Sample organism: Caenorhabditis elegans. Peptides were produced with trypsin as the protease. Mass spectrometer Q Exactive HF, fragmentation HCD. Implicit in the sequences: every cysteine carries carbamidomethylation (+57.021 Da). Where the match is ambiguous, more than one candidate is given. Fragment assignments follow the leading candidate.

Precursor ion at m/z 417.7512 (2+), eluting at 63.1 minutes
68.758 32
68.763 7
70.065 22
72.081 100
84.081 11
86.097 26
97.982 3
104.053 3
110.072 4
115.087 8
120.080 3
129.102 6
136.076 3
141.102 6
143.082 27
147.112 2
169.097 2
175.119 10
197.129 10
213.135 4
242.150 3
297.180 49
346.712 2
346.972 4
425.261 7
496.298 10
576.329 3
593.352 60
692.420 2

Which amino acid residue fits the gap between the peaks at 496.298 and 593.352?
The gap comes to 97.054. The residue that fits is proline (P), residue mass 97.053.

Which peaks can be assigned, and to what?
y_1 +R: 175.12
y_3 +HI: 425.26
y_4 +A: 496.30
y_5 +P: 593.35
y_5++: 297.18
y_6 +V: 692.42
y_6++: 346.71
b_2 +AA: 143.08
b_3 +V: 242.15
y_5-NH3: 576.33
a_2: 115.09
internal PA-CO: 141.10
internal PA: 169.10
internal VP: 197.13
imm P: 70.07
imm V: 72.08
imm L/I: 86.10
imm H: 110.07

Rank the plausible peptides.
AAVPAHIR
Estimated confidence: high, 99%
Alternative assignments: n/a

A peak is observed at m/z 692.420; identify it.
The identity of the m/z 692.420 peak is y_6: the last 6 residues (VPAHIR), charge 1+.

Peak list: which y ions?
y1, y3, y4, y5 and y6.

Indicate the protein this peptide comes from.
Large ribosomal subunit protein eL8 (rpl-7A, Q966C6), residues 12 to 19.